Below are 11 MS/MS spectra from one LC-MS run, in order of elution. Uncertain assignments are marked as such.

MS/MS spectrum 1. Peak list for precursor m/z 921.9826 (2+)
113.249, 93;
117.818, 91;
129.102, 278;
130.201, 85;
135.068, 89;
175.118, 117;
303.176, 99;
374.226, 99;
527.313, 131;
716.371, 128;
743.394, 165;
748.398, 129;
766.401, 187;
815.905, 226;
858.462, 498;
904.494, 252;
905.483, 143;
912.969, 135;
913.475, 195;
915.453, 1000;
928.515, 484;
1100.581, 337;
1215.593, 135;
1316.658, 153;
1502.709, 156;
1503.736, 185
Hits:
1. LVKGETDGKPGSEIEAGR (prob. 90%)
Chemical formula: C77H131N23O29 | Error: +1.3 ppm | Bonds covered: 8 of 17 | Measured neutral mass: 1841.951 Da
Peak labels: y1 = 175.118 | y3 = 303.176 | y9 = 915.453 | y11 = 1100.581 | y12 = 1215.593 | y13 = 1316.658 | y15 = 1502.709 | y16²⁺ = 815.905 | b5 = 527.313 | b7 = 743.394 | b9 = 928.515 | prec-H2O²⁺ = 912.969 | prec-NH3²⁺ = 913.475

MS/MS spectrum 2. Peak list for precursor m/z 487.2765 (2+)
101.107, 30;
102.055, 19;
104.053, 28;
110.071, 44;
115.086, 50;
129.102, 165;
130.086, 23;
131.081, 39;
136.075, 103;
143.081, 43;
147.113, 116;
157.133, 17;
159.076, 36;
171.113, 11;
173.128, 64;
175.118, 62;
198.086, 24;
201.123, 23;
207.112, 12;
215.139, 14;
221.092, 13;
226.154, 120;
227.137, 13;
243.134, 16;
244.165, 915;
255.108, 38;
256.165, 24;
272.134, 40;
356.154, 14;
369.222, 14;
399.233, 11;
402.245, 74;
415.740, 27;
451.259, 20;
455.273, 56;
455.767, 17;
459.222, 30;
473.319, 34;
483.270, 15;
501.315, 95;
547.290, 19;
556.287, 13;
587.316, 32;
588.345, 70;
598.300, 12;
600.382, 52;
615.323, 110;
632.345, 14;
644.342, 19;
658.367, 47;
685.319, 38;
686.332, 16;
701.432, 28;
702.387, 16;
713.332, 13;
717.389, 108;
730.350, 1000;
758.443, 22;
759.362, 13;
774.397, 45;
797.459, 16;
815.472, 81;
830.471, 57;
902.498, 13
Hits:
1. ASGGTVVGAVR (prob. 90%)
Chemical formula: C40H72N14O14 | Error: +3.3 ppm | Bonds covered: 8 of 10 | Measured neutral mass: 972.538 Da
Peak labels: y1 = 175.118 | y4 = 402.245 | y5 = 501.315 | y6 = 600.382 | y7 = 701.432 | y8 = 758.443 | y9 = 815.472 | y10 = 902.498 | b2 = 159.076 | y9-H2O = 797.459 | y9-H2O²⁺ = 399.233 | b3-H2O = 198.086 | b4-H2O = 255.108 | b5-H2O = 356.154 | a2 = 131.081

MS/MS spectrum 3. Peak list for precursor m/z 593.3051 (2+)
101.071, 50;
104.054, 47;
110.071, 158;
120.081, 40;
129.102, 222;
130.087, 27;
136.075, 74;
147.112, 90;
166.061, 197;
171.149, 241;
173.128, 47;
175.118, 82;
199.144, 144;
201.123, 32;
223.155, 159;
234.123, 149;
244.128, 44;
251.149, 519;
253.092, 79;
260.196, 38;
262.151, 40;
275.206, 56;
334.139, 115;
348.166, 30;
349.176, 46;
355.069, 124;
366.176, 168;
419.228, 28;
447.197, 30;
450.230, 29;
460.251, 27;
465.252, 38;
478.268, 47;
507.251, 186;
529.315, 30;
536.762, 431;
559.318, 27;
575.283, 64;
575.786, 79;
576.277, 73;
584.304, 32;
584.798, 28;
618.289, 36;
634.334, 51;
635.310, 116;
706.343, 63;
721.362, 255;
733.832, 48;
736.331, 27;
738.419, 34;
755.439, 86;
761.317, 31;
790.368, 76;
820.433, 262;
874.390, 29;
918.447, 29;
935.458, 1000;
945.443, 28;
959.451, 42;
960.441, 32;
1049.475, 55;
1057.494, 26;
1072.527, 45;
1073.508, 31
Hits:
1. LHDVSC[+57.0215]LVSR (prob. 99%)
Chemical formula: C49H84N16O16S | Error: -1.3 ppm | Bonds covered: 7 of 9 | Measured neutral mass: 1184.596 Da
Peak labels: y1 = 175.118 | y2 = 262.151 | y5 = 634.334 | y6 = 721.362 | y7 = 820.433 | y8 = 935.458 | y9 = 1072.527 | y9²⁺ = 536.762 | b2 = 251.149 | b3 = 366.176 | b3-H2O = 348.166 | a2 = 223.155 | prec-H2O²⁺ = 584.304 | int. HD = 253.092 | H immonium = 110.071
Apparently also in the isolation window: VVLC[+57.0215]EKDDLAQGTSSR/3 at m/z 593.30, with b2 = 199.144 | y4 = 450.230 | y5 = 507.251 | y6 = 635.310 | y7 = 706.343 | b8 = 959.451

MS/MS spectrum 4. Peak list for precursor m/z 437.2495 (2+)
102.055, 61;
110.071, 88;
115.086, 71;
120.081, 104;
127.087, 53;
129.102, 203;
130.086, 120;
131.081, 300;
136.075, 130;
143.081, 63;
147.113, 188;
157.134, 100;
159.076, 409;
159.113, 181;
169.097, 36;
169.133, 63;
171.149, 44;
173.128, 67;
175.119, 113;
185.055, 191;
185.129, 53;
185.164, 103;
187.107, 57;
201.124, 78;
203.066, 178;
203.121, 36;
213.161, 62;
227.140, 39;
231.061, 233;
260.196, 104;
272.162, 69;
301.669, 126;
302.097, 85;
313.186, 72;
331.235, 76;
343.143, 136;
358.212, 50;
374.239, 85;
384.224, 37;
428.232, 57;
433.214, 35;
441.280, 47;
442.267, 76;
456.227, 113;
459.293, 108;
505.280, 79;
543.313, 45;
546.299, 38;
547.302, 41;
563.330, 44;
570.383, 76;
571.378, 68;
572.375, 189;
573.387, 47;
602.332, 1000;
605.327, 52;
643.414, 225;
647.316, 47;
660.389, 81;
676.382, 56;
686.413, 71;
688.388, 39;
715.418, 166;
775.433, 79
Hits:
1. SALPMNLK (prob. 90%)
Chemical formula: C38H68N10O11S | Error: +6.3 ppm | Bonds covered: 6 of 7 | Measured neutral mass: 872.484 Da
Peak labels: y1 = 147.113 | y2 = 260.196 | y3 = 374.239 | y4 = 505.280 | y5 = 602.332 | y5²⁺ = 301.669 | y6 = 715.418 | y6²⁺ = 358.212 | b2 = 159.076 | b3 = 272.162 | y1-H2O = 129.102 | y1-NH3 = 130.086 | a2 = 131.081 | int. PMN = 343.143 | int. LPMN = 456.227

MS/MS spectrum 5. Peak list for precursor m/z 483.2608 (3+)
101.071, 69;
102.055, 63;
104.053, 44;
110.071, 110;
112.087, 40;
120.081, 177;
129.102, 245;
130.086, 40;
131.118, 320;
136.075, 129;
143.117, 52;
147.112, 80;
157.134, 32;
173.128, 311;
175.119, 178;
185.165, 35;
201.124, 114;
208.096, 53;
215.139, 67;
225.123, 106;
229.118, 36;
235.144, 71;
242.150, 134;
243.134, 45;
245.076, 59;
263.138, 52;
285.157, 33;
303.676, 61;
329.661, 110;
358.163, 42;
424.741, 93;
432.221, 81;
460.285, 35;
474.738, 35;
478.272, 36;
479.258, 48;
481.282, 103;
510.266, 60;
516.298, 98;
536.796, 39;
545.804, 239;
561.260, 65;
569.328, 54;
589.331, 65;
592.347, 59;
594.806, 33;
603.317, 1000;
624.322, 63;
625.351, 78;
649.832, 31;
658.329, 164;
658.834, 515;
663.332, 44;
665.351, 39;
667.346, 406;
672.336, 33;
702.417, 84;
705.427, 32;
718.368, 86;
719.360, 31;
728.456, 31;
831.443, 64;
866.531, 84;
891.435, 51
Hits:
1. LQDELLEFQRR selected as M+1 (prob. 90%)
Chemical formula: C63H103N19O20 | Bonds covered: 7 of 10 | Measured neutral mass: 1446.761 Da (M+1 peak)
Peak labels: y1 = 175.119 | y4²⁺ = 303.676 | y6²⁺ = 424.741 | y7²⁺ = 481.282 | y8²⁺ = 545.804 | y9²⁺ = 603.317 | y10²⁺ = 667.346 | b2 = 242.150 | y5-NH3 = 718.368 | y6-NH3 = 831.443 | y8-H2O²⁺ = 536.796 | y9-NH3²⁺ = 594.806 | y10-NH3²⁺ = 658.834 | b2-NH3 = 225.123 | int. EL-CO = 215.139 | int. EL = 243.134 | int. DE = 245.076 | int. DEL = 358.163 | Q immonium = 101.071 | E immonium = 102.055 | R-NH3 immonium = 112.087 | F immonium = 120.081
Apparently also in the isolation window: IDHLLLSPEAADR/3 at m/z 483.93, with b2 = 229.118 | y4 = 432.221 | b4 = 479.258 | y5 = 561.260 | b5 = 592.347 | b6 = 705.427

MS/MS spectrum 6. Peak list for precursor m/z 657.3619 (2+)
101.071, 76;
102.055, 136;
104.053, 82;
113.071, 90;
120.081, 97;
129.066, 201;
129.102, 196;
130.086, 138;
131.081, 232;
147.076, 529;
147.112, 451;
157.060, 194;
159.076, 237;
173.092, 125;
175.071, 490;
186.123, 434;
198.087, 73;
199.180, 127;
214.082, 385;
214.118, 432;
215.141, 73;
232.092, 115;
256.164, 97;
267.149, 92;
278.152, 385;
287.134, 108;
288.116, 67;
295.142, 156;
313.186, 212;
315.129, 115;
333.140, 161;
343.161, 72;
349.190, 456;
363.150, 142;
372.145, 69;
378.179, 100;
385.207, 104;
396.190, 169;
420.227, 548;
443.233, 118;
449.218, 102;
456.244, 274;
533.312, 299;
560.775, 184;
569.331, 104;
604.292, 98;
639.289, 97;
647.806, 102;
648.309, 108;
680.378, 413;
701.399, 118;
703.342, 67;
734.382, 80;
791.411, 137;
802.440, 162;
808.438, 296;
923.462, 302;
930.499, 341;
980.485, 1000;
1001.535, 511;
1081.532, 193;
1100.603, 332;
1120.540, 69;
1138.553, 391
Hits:
1. NVVAGATGIEGLGR (prob. 45%)
2. NVVAGATGLEGLGR (prob. 45%)
These differ only by I and L, which have the same mass.
Measured neutral mass: 1312.709 Da
Peak labels (top candidate): y7 = 701.399 | y8 = 802.440 | y10 = 930.499 | y11 = 1001.535 | y12 = 1100.603 | b2 = 214.118 | b3 = 313.186 | a2 = 186.123 | E immonium = 102.055
Apparently also in the isolation window: SSGTGDQFLAAMK/2 at m/z 656.81, with y1 = 147.112 | b2 = 175.071 | b3 = 232.092 | y2 = 278.152 | b4 = 333.140 | y3 = 349.190 | y4 = 420.227 | y5 = 533.312 | y6 = 680.378 | y7 = 808.438 | y8 = 923.462 | y9 = 980.485 | y10 = 1081.532 | y11 = 1138.553

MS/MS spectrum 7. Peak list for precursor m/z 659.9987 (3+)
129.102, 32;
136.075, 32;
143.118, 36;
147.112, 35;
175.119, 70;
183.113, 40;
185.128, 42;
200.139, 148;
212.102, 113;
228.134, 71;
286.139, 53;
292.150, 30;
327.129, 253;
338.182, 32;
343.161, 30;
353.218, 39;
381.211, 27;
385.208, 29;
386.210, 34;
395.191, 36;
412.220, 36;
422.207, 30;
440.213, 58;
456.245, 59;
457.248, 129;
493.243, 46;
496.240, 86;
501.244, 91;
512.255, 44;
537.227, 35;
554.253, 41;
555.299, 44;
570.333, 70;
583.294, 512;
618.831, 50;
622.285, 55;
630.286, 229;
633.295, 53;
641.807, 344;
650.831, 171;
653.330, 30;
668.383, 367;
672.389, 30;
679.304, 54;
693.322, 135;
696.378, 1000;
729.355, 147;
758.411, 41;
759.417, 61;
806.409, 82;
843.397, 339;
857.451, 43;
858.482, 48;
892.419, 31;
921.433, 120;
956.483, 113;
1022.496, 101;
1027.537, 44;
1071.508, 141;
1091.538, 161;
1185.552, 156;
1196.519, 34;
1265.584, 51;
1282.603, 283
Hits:
1. NRSPGAIPNDLNVEYYR (prob. 99%)
Chemical formula: C86H132N26O28 | Error: +1.9 ppm | Bonds covered: 12 of 16 | Measured neutral mass: 1976.974 Da
Peak labels: y1 = 175.119 | y2 = 338.182 | y3 = 501.244 | y4 = 630.286 | y5 = 729.355 | y6 = 843.397 | y6²⁺ = 422.207 | y7 = 956.483 | y8 = 1071.508 | y9 = 1185.552 | y10 = 1282.603 | y10²⁺ = 641.807 | b5 = 512.255 | b6 = 583.294 | b6²⁺ = 292.150 | b7 = 696.378 | b10 = 1022.496 | y10-NH3 = 1265.584 | y10-NH3²⁺ = 633.295 | a6 = 555.299 | a7 = 668.383 | int. AI = 185.128 | int. PN = 212.102 | int. PND = 327.129 | int. NDL = 343.161 | int. IPND = 440.213 | int. LNVE = 456.245 | int. PNDLN = 554.253 | Y immonium = 136.075
Apparently also in the isolation window: QVGLDIAEAM[+15.9949]QK/2 at m/z 659.84, with y1 = 147.112 | b2 = 228.134 | y4 = 493.243 | y5 = 622.285 | y6 = 693.322 | y7 = 806.409 | y8 = 921.433 | y10 = 1091.538

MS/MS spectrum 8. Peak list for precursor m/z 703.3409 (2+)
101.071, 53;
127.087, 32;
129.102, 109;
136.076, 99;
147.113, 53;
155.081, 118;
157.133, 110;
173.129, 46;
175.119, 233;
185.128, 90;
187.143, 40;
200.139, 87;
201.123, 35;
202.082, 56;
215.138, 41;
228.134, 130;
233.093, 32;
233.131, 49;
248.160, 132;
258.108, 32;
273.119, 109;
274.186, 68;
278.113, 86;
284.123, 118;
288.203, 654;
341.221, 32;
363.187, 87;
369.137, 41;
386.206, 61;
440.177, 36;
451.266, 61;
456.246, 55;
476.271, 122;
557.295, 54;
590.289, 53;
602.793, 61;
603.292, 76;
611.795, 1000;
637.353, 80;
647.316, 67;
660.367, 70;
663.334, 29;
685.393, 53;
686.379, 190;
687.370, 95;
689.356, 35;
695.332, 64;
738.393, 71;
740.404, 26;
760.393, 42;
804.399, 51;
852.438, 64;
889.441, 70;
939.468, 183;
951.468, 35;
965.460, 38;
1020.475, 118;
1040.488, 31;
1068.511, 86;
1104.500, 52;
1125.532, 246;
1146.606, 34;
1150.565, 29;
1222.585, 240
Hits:
1. SNAIMEAVSGAEAR (prob. 90%)
Chemical formula: C56H96N18O22S | Error: +0.4 ppm | Bonds covered: 8 of 13 | Measured neutral mass: 1404.667 Da
Peak labels: y1 = 175.119 | y6 = 590.289 | y7 = 689.356 | y8 = 760.393 | y9 = 889.441 | y10 = 1020.475 | b2 = 202.082 | b3 = 273.119 | b4 = 386.206

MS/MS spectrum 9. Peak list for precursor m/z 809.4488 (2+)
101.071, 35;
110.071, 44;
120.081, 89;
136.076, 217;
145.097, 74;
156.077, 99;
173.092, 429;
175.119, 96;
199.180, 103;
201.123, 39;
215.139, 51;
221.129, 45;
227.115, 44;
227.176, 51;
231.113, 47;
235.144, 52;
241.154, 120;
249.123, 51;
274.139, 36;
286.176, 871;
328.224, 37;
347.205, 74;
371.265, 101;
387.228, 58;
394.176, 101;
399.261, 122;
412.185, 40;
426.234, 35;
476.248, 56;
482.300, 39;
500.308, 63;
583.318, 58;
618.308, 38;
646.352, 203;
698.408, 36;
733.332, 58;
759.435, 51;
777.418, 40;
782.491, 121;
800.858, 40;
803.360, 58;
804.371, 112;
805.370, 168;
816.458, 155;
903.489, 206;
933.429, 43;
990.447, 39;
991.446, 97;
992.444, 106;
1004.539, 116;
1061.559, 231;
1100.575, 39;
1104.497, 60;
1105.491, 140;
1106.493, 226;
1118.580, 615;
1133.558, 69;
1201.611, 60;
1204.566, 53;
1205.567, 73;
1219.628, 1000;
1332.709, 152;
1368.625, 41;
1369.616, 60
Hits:
1. TALITGGTSGIGLETAR (prob. 95%)
Chemical formula: C68H120N20O25 | Error: +6.0 ppm | Bonds covered: 13 of 16 | Measured neutral mass: 1616.883 Da
Peak labels: y1 = 175.119 | y3 = 347.205 | y4 = 476.248 | y6 = 646.352 | y7 = 759.435 | y8 = 816.458 | y9 = 903.489 | y10 = 1004.539 | y11 = 1061.559 | y12 = 1118.580 | y13 = 1219.628 | y14 = 1332.709 | b2 = 173.092 | b3 = 286.176 | b4 = 399.261 | b5 = 500.308 | y12-H2O = 1100.575 | y13-H2O = 1201.611 | b5-H2O = 482.300 | a2 = 145.097 | a4 = 371.265 | int. LI-CO = 199.180 | int. IT = 215.139 | int. LI = 227.176 | int. LIT = 328.224

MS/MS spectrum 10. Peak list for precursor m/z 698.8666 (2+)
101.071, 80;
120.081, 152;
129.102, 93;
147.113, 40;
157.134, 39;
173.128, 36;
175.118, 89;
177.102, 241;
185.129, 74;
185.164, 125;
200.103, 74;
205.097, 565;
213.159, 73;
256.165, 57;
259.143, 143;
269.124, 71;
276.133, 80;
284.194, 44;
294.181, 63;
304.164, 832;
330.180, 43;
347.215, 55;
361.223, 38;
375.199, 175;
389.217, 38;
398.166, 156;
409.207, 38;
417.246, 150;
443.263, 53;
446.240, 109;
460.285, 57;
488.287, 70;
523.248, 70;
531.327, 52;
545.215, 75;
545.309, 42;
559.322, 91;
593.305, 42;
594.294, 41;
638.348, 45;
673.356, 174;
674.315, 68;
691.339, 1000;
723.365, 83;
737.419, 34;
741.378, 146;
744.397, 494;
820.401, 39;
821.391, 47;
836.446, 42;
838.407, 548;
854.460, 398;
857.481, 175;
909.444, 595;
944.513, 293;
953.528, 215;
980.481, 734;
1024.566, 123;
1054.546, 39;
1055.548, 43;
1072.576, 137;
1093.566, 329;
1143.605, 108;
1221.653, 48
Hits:
1. GFVIAAFPANDFK (prob. 99%)
Chemical formula: C68H97N15O17 | Error: -0.0 ppm | Bonds covered: 10 of 12 | Measured neutral mass: 1395.719 Da
Peak labels: y1 = 147.113 | y2 = 294.181 | y3 = 409.207 | y4 = 523.248 | y6 = 691.339 | y7 = 838.407 | y8 = 909.444 | y9 = 980.481 | y10 = 1093.566 | b2 = 205.097 | b3 = 304.164 | b4 = 417.246 | b5 = 488.287 | b6 = 559.322 | y1-H2O = 129.102 | y6-NH3 = 674.315 | y7-H2O = 820.401 | a2 = 177.102 | a6 = 531.327 | int. IA-CO = 157.134 | int. IA = 185.129 | int. VI-CO = 185.164 | int. VI = 213.159 | int. IAA = 256.165 | int. VIA = 284.194 | int. PAND = 398.166 | F immonium = 120.081
Apparently also in the isolation window: KPEVDATLVAQSIAQQLER/3 at m/z 699.38, with y1 = 175.118 | y5 = 673.356 | b7 = 741.378 | y6 = 744.397 | b8 = 854.460 | y7 = 857.481 | y8 = 944.513 | b9 = 953.528 | b10 = 1024.566 | y9 = 1072.576 | y10 = 1143.605

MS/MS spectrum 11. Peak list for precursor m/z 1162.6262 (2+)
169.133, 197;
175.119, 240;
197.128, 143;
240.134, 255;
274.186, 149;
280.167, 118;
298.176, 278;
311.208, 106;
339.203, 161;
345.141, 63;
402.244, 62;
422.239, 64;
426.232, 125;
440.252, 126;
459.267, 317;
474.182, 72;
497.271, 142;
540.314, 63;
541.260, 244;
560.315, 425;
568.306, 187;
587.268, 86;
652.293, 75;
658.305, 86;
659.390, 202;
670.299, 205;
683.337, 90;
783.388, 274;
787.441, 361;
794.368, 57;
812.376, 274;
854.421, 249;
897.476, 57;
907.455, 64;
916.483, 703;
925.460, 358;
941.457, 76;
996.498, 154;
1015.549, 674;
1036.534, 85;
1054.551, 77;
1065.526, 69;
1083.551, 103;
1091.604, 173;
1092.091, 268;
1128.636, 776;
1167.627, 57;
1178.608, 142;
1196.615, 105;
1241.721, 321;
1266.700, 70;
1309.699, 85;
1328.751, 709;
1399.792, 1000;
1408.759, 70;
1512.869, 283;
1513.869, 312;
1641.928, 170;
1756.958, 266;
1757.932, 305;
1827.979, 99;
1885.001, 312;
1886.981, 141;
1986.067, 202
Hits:
1. AAPVTGADEIASLLVEQVTGQVR (prob. 99%)
Chemical formula: C100H170N28O35 | Error: -0.2 ppm | Bonds covered: 20 of 22 | Measured neutral mass: 2323.238 Da
Peak labels: y1 = 175.119 | y2 = 274.186 | y3 = 402.244 | y4 = 459.267 | y5 = 560.315 | y6 = 659.390 | y7 = 787.441 | y8 = 916.483 | y9 = 1015.549 | y10 = 1128.636 | y11 = 1241.721 | y12 = 1328.751 | y13 = 1399.792 | y14 = 1512.869 | y15 = 1641.928 | y16 = 1756.958 | y17 = 1827.979 | y18 = 1885.001 | y19 = 1986.067 | b3 = 240.134 | b4 = 339.203 | b5 = 440.252 | b6 = 497.271 | b7 = 568.306 | b8 = 683.337 | b9 = 812.376 | b10 = 925.460 | b11 = 996.498 | b13 = 1196.615 | b14 = 1309.699 | b15 = 1408.759 | b5-H2O = 422.239 | b9-H2O = 794.368 | b10-H2O = 907.455 | b12-H2O = 1065.526 | b13-H2O = 1178.608 | a4 = 311.208 | a7 = 540.314 | int. PV-CO = 169.133 | int. PV = 197.128 | int. PVT-H2O = 280.167 | int. PVT = 298.176 | int. TGAD = 345.141 | int. PVTGA = 426.232 | int. PVTGAD = 541.260 | y14 isotope = 1513.869

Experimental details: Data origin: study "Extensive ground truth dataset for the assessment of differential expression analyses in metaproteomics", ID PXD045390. A ground-truth metaproteomics dataset built to benchmark statistical methods for differential protein abundance. Six microbes were grown in biological quadruplicate under one or two conditions (temperature, light, medium, or closely related strains) and their peptides were mixed at defined ratios into three background matrices (mouse feces, sterile corn root, gnotobiotic mouse feces), giving 13 mixes of different complexity in quadruplicate; pure cultures were also measured. Digest: trypsin. Measured on Orbitrap Exploris 480 (HCD).